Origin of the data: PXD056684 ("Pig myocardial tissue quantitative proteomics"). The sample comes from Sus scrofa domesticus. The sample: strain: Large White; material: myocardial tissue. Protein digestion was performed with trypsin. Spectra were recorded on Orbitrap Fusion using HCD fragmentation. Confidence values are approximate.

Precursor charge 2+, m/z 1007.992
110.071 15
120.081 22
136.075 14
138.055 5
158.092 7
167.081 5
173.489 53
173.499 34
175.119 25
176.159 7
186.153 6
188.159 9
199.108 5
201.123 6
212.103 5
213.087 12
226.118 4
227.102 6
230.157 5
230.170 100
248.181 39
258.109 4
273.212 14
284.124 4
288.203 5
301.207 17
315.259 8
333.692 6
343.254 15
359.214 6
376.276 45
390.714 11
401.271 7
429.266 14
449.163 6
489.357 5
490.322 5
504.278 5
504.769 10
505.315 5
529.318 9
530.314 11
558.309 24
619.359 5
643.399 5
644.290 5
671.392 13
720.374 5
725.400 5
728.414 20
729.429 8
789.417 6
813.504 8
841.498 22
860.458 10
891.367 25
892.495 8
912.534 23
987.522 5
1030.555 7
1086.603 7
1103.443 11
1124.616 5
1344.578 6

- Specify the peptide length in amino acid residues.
  Residues: 15.

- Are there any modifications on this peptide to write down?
  Yes. Reportable: a TMT 6/10/11-plex tag on the N-terminus and carbamidomethylation on C13.

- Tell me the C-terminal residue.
  Arginine (R).

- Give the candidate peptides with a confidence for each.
  [TMT6plex]-AQELGLAPDMFFC[Carbamidomethyl]MR - firm, 99%

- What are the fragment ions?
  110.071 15 ?
120.081 22 F immonium
136.075 14 ?
138.055 5 ?
158.092 7 y1-NH3+
167.081 5 ?
173.489 53 ?
173.499 34 ?
175.119 25 y1+
176.159 7 ?
186.153 6 ?
188.159 9 ?
199.108 5 ?
201.123 6 ?
212.103 5 ?
213.087 12 ?
226.118 4 ?
227.102 6 ?
230.157 5 ?
230.170 100 tag ion
248.181 39 ?
258.109 4 ?
273.212 14 a1+
284.124 4 int APD
288.203 5 ?
301.207 17 b1+
315.259 8 ?
333.692 6 ?
343.254 15 ?
359.214 6 ?
376.276 45 ?
390.714 11 ?
401.271 7 a2+
429.266 14 b2+
449.163 6 y3-NH3+
489.357 5 ?
490.322 5 ?
504.278 5 ?
504.769 10 ?
505.315 5 ?
529.318 9 ?
530.314 11 a3+
558.309 24 b3+
619.359 5 ?
643.399 5 a4+
644.290 5 y10++
671.392 13 b4+
720.374 5 ?
725.400 5 ?
728.414 20 b5+
729.429 8 ?
789.417 6 ?
813.504 8 a6+
841.498 22 b6+
860.458 10 ?
891.367 25 y6+
892.495 8 ?
912.534 23 b7+
987.522 5 ?
1030.555 7 ?
1086.603 7 ?
1103.443 11 y8+
1124.616 5 b9+
1344.578 6 y11+

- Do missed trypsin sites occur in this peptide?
  Zero missed sites.

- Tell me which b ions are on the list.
  b1, b2, b3, b4, b5, b6, b7 and b9.